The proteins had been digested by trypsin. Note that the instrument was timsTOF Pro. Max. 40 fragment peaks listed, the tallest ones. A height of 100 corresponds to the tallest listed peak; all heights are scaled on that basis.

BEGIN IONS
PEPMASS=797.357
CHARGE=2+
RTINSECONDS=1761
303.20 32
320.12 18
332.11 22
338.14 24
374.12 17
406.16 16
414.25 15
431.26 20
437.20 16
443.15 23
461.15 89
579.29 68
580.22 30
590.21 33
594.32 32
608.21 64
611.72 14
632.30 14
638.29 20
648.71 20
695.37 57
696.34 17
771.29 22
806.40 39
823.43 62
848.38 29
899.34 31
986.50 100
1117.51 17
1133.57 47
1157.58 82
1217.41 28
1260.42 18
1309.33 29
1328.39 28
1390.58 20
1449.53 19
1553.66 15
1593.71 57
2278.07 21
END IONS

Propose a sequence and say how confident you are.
{"SDEEFYQTYQVGK": 0.99}

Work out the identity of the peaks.
y3 at 303.20; b3 at 332.11; int(DEE) at 374.12; int(EEF) at 406.16; y4 at 431.26; b4-H2O at 443.15; b4 at 461.15; a5 at 580.22; b5-H2O at 590.21; y5 at 594.32; b5 at 608.21; y6 at 695.37; y11^2+ at 696.34; b6 at 771.29; y7-NH3 at 806.40; y7 at 823.43; b7 at 899.34; y8 at 986.50; y9 at 1133.57; b11 at 1390.58; precursor at 1593.71
Apparently also in the isolation window: SSYVPLVANDSAENK (2+, m/z 797.39): b3 at 338.14; b4 at 437.20; y8 at 848.38; y11 at 1157.58